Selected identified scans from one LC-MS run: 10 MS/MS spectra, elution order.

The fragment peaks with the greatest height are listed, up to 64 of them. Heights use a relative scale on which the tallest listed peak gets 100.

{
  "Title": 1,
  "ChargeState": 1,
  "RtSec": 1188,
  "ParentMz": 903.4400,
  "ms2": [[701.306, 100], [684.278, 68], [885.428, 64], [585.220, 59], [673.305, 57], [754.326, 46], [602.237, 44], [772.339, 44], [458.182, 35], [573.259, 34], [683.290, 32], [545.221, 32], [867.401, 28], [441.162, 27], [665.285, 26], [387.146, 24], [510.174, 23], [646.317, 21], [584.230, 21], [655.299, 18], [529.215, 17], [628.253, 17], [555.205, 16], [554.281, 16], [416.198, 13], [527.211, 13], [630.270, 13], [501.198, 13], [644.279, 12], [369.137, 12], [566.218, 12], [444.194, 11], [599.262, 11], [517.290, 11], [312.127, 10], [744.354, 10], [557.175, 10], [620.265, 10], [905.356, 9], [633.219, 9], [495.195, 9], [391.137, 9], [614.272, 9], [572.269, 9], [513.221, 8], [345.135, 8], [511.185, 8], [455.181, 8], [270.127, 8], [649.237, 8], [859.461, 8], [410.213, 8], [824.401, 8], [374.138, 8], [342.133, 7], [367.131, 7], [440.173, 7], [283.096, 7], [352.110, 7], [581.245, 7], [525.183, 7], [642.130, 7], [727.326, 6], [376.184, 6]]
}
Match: QEEASGVAL
Probability correct: 99%
Intensity explained: 59%
Species: Homo sapiens
Neutral mass: 902.433 Da
Residues whose order the peaks leave open: Q1-E2
Marked peaks:
345.135 → internal-EASG
387.146 → b3
440.173 → b4-H2O
441.162 → b4-NH3
458.182 → b4
517.290 → y6
527.211 → b5-H2O
545.221 → b5
584.230 → b6-H2O
585.220 → b6-NH3
602.237 → b6
646.317 → y7
673.305 → a7
683.290 → b7-H2O
684.278 → b7-NH3
701.306 → b7
744.354 → a8
754.326 → b8-H2O
772.339 → b8
885.428 → precursor-H2O

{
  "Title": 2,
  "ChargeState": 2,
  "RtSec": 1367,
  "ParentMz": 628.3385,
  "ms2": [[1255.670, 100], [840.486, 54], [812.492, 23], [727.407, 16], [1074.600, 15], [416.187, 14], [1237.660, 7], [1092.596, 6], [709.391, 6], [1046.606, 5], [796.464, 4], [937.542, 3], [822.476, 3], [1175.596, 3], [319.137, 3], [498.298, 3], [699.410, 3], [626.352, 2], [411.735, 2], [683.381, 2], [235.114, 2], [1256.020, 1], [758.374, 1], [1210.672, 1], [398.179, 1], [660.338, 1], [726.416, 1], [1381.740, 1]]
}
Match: RVLEAGTLPHY
Probability correct: 99%
Intensity explained: 90%
Species: Homo sapiens
Neutral mass: 1254.662 Da
Residues whose order the peaks leave open: R1-E4, A5-G6
Marked peaks:
235.114 → internal-PH
319.137 → y2
398.179 → y3-H2O
411.735 → b8-H2O 2+
416.187 → y3
498.298 → b4
626.352 → b6
699.410 → a7
709.391 → b7-H2O
727.407 → b7
758.374 → y7
812.492 → a8
822.476 → b8-H2O
840.486 → b8
937.542 → b9
1046.606 → a10
1074.600 → b10
1255.670 → precursor

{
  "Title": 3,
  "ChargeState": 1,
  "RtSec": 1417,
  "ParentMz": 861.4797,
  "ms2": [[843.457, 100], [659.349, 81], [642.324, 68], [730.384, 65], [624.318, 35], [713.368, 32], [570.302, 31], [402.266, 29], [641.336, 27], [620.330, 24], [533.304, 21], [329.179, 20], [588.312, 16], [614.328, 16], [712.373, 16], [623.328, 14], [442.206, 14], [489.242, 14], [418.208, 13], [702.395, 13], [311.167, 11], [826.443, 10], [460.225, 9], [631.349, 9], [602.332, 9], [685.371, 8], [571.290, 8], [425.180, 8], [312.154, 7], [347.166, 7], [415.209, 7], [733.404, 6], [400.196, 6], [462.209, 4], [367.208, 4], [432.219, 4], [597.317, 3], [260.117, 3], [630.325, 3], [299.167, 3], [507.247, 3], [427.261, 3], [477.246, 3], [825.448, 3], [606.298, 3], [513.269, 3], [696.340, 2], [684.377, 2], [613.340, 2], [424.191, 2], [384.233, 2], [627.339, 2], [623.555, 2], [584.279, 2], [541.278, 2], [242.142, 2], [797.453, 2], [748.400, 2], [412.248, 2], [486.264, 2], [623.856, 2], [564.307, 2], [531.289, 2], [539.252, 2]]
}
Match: QLSMKAAL
Probability correct: 99%
Intensity explained: 74%
Species: Homo sapiens
Neutral mass: 860.472 Da
Residues whose order the peaks leave open: Q1-L2
Marked peaks:
242.142 → b2
329.179 → b3
347.166 → internal-SMK
402.266 → y4
418.208 → internal-SMKA
432.219 → a4
442.206 → b4-H2O
460.225 → b4
533.304 → y5
570.302 → b5-H2O
571.290 → b5-NH3
588.312 → b5
602.332 → y6-H2O
620.330 → y6
631.349 → a6
641.336 → b6-H2O
642.324 → b6-NH3
659.349 → b6
702.395 → a7
712.373 → b7-H2O
713.368 → b7-NH3
730.384 → b7
843.457 → precursor-H2O

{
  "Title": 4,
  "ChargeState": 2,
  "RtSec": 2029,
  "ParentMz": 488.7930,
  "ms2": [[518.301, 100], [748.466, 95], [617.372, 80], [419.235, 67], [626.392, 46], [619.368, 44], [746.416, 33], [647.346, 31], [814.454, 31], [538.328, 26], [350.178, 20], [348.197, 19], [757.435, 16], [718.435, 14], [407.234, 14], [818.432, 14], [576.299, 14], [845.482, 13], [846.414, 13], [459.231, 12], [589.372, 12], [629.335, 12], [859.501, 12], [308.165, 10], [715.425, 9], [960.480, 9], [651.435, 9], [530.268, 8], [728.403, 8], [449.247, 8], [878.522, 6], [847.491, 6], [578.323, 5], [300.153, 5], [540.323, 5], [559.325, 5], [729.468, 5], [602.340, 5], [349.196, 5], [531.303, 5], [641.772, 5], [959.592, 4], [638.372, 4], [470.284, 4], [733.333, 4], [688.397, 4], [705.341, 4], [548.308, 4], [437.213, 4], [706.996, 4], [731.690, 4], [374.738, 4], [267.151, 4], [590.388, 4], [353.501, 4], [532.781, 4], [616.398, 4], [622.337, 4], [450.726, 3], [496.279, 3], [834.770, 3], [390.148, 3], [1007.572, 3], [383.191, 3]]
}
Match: VEPIHAVVL
Probability correct: 99%
Intensity explained: 58%
Species: Homo sapiens
Neutral mass: 975.571 Da
Residues whose order the peaks leave open: V1-E2, P3-I4
Marked peaks:
308.165 → b3-H2O
348.197 → internal-PIH
349.196 → internal-PIH 13C
374.738 → y7 2+
407.234 → internal-HAVV
419.235 → internal-PIHA
518.301 → internal-PIHAV
538.328 → y5
548.308 → a5
576.299 → b5
617.372 → internal-PIHAVV
629.335 → b6-H2O
647.346 → b6
728.403 → b7-H2O
746.416 → b7
748.466 → y7
845.482 → b8
859.501 → y8-H2O

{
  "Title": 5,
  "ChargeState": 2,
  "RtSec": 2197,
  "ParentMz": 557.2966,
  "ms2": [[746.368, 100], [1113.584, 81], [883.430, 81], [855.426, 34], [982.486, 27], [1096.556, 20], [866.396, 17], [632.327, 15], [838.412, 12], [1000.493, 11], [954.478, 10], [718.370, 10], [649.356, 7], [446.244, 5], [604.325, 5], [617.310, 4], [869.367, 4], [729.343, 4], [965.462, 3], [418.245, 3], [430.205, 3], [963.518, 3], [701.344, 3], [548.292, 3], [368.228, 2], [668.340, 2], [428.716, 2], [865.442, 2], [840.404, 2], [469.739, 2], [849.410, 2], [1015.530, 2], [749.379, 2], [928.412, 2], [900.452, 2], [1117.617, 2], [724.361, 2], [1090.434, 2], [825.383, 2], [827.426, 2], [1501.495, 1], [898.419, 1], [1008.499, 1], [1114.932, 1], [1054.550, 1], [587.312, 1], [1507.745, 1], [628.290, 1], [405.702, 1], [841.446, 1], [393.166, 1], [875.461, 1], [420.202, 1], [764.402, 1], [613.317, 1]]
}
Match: RAAFWNHVL
Probability correct: 99%
Intensity explained: 76%
Species: Homo sapiens
Neutral mass: 1112.579 Da
Residues whose order the peaks leave open: R1-F4
Marked peaks:
368.228 → y3
446.244 → b4
548.292 → precursor-H2O 2+
604.325 → a5
632.327 → b5
668.340 → y5
718.370 → a6
729.343 → b6-NH3
746.368 → b6
855.426 → a7
866.396 → b7-NH3
883.430 → b7
965.462 → b8-NH3
982.486 → b8
1113.584 → precursor

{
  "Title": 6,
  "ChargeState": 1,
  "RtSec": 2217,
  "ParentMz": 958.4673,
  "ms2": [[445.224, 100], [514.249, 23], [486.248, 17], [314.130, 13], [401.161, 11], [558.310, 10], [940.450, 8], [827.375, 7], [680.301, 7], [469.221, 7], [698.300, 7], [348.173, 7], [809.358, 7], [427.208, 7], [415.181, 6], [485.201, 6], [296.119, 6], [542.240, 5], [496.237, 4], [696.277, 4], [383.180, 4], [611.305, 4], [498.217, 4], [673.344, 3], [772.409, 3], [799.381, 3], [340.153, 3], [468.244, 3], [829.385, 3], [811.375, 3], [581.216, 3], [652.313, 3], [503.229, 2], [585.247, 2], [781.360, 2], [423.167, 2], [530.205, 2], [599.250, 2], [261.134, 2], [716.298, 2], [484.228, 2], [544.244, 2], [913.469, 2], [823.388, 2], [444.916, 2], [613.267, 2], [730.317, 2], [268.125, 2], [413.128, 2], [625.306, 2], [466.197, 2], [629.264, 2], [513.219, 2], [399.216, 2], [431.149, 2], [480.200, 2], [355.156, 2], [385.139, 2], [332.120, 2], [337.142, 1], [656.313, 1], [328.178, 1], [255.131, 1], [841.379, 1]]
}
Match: GEVDLPSEL
Probability correct: 99%
Intensity explained: 67%
Species: Homo sapiens
Neutral mass: 957.460 Da
Residues whose order the peaks leave open: G1-E2, S7-E8
Marked peaks:
296.119 → internal-PSE-H2O
314.130 → internal-PSE
348.173 → y3
401.161 → b4
427.208 → y4-H2O
445.224 → y4
486.248 → a5
496.237 → b5-H2O
514.249 → b5
558.310 → y5
611.305 → b6
673.344 → y6
680.301 → b7-H2O
772.409 → y7
799.381 → a8
809.358 → b8-H2O
827.375 → b8
940.450 → precursor-H2O

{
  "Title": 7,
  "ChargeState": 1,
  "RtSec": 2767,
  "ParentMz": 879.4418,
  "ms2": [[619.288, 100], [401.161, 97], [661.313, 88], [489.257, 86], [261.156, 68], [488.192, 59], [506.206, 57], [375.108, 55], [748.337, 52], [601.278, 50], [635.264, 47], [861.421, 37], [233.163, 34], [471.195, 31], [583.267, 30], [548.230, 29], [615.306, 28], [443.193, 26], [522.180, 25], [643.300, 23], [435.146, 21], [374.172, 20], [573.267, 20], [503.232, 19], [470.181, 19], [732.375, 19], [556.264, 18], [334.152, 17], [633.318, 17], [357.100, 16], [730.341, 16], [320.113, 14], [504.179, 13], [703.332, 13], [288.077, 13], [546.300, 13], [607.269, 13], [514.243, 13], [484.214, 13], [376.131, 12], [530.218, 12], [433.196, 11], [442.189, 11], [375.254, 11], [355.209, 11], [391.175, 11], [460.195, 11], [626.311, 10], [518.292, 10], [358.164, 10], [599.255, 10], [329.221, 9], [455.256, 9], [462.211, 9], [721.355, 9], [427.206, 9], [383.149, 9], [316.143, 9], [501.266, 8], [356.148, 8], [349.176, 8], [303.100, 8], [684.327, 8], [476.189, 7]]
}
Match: FLIDGDSL
Probability correct: 99%
Intensity explained: 59%
Species: Homo sapiens
Neutral mass: 878.435 Da
Residues whose order the peaks leave open: none
Marked peaks:
233.163 → a2
261.156 → b2
288.077 → internal-DGD
316.143 → y3-H2O
334.152 → y3
375.108 → internal-DGDS
391.175 → y4
401.161 → internal-IDGD
488.192 → y5-H2O
489.257 → b4
506.206 → y5
518.292 → a5
546.300 → b5
601.278 → y6-H2O
619.288 → y6
633.318 → a6
643.300 → b6-H2O
661.313 → b6
730.341 → b7-H2O
732.375 → y7
748.337 → b7
861.421 → precursor-H2O

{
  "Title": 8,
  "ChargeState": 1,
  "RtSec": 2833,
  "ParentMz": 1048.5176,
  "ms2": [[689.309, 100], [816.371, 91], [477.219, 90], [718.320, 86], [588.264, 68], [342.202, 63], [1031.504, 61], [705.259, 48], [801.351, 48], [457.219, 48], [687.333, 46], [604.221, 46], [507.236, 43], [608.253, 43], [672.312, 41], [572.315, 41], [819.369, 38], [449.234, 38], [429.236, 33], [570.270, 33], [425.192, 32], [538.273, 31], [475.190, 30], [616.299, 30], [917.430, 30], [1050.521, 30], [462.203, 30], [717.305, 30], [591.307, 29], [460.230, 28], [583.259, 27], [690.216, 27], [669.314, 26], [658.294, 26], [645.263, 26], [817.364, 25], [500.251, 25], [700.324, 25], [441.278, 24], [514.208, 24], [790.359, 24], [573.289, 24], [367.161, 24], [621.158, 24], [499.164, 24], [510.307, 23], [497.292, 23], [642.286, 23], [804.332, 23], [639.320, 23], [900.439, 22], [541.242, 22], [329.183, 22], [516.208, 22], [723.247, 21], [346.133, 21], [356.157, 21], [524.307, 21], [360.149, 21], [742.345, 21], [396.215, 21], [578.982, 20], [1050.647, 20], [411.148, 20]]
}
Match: VELVDMETL
Probability correct: 99%
Intensity explained: 26%
Species: Homo sapiens
Neutral mass: 1047.510 Da
Residues whose order the peaks leave open: V1-L3, D5-M6
Marked peaks:
342.202 → b3
441.278 → b4
475.190 → internal-VDME
538.273 → b5-H2O
608.253 → y5
669.314 → b6-H2O
687.333 → b6
689.309 → y6-H2O
816.371 → b7
817.364 → b7 13C
917.430 → b8
1031.504 → precursor-NH3

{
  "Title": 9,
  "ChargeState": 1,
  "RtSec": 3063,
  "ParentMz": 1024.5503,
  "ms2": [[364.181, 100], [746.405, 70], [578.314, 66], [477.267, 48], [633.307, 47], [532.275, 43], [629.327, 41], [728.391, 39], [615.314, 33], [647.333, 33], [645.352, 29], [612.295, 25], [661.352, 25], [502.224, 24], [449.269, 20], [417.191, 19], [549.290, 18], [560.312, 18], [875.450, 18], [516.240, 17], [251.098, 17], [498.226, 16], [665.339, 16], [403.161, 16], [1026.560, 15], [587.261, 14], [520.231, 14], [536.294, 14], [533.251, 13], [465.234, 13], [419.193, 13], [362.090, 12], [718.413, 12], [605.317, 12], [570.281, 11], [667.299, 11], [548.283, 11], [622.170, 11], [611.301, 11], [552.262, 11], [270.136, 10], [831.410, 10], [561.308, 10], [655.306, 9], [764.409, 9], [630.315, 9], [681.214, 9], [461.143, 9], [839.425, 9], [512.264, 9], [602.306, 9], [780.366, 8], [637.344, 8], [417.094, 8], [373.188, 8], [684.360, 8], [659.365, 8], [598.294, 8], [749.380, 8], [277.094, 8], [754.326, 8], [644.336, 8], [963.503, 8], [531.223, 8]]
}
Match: SYLITSVEL
Probability correct: 99%
Intensity explained: 36%
Species: Homo sapiens
Neutral mass: 1023.543 Da
Residues whose order the peaks leave open: S1-Y2, E8-L9
Marked peaks:
251.098 → b2
364.181 → b3
417.191 → internal-TSVE
449.269 → a4
477.267 → b4
548.283 → y5
578.314 → b5
637.344 → a6
647.333 → b6-H2O
665.339 → b6
746.405 → b7-H2O
764.409 → b7
875.450 → b8-H2O

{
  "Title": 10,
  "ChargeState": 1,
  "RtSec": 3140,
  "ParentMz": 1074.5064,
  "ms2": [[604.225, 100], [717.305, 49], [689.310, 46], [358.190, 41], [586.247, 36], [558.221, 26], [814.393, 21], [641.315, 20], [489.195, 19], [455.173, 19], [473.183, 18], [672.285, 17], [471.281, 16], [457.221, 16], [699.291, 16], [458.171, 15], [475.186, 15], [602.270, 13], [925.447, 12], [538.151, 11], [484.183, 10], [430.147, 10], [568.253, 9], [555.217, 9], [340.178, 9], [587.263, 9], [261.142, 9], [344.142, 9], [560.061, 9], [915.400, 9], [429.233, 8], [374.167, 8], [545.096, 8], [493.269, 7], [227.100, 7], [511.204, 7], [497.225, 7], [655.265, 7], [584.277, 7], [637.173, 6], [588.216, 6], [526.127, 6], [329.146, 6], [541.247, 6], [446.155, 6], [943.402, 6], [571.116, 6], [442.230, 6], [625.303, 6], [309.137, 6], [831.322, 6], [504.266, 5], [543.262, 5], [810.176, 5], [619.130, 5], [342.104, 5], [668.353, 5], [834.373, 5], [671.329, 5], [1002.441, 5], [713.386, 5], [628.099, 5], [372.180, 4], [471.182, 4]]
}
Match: MELDDLPEL
Probability correct: 90%
Intensity explained: 50%
Species: Homo sapiens
Neutral mass: 1073.499 Da
Residues whose order the peaks leave open: M1-E2
Marked peaks:
261.142 → y2
340.178 → y3-H2O
344.142 → internal-LDD
358.190 → y3
374.167 → b3
457.221 → internal-LDDL
471.182 → b4-H2O
471.281 → y4
473.183 → internal-ELDD
489.195 → b4
604.225 → b5
689.310 → a6
699.291 → b6-H2O
717.305 → b6
814.393 → y7
915.400 → a8
925.447 → y8-H2O
943.402 → b8

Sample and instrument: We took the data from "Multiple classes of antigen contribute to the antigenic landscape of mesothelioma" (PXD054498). Species: Homo sapiens. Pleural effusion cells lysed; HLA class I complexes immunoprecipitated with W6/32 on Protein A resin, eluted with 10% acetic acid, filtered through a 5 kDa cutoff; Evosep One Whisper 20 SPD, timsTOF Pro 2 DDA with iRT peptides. Sample conditions: material: pleural effusion cells; clinical group: epithelioid malignant pleural mesothelioma; extract: HLA class I peptides (W6/32 immunoprecipitation). No protease digestion was performed before the peptides were measured. MS used: Bruker Daltonics timsTOF series.